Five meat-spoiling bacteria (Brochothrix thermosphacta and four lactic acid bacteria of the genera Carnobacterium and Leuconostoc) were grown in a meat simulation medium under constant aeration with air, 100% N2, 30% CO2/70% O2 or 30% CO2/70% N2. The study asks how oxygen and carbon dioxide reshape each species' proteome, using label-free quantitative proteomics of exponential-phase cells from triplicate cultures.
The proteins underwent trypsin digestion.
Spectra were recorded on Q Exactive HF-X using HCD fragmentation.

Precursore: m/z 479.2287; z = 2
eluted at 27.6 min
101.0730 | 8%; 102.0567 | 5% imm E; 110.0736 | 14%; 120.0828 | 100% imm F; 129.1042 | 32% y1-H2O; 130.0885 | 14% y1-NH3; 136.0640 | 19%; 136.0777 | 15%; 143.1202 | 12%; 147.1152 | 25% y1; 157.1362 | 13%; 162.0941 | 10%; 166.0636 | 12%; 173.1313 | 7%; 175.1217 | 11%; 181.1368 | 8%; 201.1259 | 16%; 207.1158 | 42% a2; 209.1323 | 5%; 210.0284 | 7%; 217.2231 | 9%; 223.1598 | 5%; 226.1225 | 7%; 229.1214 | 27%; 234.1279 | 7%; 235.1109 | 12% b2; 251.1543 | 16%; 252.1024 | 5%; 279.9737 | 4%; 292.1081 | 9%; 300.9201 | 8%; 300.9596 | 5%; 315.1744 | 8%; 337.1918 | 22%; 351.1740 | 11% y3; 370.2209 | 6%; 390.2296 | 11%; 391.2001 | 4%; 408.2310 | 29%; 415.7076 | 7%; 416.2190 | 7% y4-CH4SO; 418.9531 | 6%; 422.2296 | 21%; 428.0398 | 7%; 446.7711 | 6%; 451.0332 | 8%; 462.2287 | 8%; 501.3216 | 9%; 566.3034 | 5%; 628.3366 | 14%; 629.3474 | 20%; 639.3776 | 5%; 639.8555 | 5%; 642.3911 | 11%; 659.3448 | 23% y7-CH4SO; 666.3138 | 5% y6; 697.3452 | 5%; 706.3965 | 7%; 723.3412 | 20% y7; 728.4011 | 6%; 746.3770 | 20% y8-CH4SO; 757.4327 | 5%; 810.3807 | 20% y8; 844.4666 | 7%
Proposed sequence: FSGSVEGM[Oxidation]K
ID confidence: 0.99
Mods: oxidation on M8
Formula: C40H64N10O15S
Theoretical neutral mass: 956.4273 Da
Error: +16.2 ppm
Bonds covered: 5 of 8
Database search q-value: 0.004
From protein: Cytochrome bb' ubiquinol oxidase (Subunit I) (cydA, A0A1D2KF79)
Observed mass: 956.443 Da
Order not shown by the fragments: S4-E6, G7-M8